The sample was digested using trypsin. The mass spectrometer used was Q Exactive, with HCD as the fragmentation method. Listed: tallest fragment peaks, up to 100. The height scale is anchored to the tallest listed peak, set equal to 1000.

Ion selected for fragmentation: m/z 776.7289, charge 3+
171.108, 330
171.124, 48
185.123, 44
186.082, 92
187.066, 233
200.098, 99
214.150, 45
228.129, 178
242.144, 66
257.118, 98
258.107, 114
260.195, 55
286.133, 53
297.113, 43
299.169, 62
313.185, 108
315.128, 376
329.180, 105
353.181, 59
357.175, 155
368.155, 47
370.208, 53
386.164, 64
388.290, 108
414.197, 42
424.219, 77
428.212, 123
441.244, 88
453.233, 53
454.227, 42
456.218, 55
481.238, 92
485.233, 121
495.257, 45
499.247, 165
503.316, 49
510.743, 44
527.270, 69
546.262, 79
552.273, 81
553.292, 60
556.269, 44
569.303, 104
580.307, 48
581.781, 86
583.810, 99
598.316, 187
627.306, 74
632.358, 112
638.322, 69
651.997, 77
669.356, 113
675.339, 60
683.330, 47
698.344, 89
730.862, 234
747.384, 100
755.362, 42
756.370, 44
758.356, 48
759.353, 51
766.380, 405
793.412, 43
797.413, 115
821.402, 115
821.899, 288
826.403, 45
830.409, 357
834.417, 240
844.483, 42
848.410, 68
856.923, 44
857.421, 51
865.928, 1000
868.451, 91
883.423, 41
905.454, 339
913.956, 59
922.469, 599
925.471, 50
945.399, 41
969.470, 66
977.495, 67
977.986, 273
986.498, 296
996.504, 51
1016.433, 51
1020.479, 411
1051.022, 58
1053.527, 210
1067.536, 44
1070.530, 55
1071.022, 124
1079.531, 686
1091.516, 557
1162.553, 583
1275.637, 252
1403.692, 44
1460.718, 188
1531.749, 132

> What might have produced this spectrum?
AVGEQLAQAGQLAADASDEDKIK [99%]

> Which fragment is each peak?
260.20 = y2, 388.29 = y3, 503.32 = y4, 632.36 = y5, 747.38 = y6, 834.42 = y7, 905.45 = y8, 453.23 = y8²⁺, 1020.48 = y9, 510.74 = y9²⁺, 1091.52 = y10, 546.26 = y10²⁺, 1162.55 = y11, 581.78 = y11²⁺, 1275.64 = y12, 638.32 = y12²⁺, 1403.69 = y13, 1460.72 = y14, 730.86 = y14²⁺, 1531.75 = y15, 766.38 = y15²⁺, 830.41 = y16²⁺, 865.93 = y17²⁺, 922.47 = y18²⁺, 986.50 = y19²⁺, 1051.02 = y20²⁺, 1079.53 = y21²⁺, 357.18 = b4, 485.23 = b5, 598.32 = b6, 669.36 = b7, 797.41 = b8, 868.45 = b9, 925.47 = b10, 1053.53 = b11, 821.40 = y16-H2O²⁺, 821.90 = y16-NH3²⁺, 856.92 = y17-H2O²⁺, 857.42 = y17-NH3²⁺, 913.96 = y18-NH3²⁺, 977.50 = y19-H2O²⁺, 977.99 = y19-NH3²⁺, 1070.53 = y21-H2O²⁺, 1071.02 = y21-NH3²⁺, 580.31 = b6-H2O, 329.18 = a4, 258.11 = int. EQ, 299.17 = int. GQL, 313.19 = int. QLA, 315.13 = int. GEQ, 370.21 = int. AGQL, 414.20 = int. VGEQ, 428.21 = int. GEQL, 441.24 = int. QLAQ

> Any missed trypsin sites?
n = 1; after K21.

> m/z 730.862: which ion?
The signal at m/z 730.862 corresponds to y14²⁺, namely the last 14 residues (GQLAADASDEDKIK), charge 2+.

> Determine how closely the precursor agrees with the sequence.
Error +1.9 ppm vs. calculated m/z 776.7274.